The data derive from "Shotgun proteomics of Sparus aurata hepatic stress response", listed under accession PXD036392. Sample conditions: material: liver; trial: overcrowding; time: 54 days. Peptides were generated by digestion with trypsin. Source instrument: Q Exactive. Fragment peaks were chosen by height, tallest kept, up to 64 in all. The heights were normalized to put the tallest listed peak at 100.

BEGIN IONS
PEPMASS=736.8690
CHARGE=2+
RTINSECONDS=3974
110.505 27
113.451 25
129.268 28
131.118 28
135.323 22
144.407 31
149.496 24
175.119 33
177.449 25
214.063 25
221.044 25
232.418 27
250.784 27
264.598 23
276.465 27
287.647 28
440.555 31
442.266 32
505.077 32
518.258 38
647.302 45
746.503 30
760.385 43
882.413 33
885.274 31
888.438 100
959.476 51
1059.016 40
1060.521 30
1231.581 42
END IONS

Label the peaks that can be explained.
y1+: 175.12
y4+: 518.26
y5+: 647.30
y6+: 760.39
y8+: 888.44
y9+: 959.48
y10+: 1060.52
y12+: 1231.58

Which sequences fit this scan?
#1 LQGNTAGALEDLDR | 99%

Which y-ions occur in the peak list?
y1, y4, y5, y6, y8, y9, y10 and y12.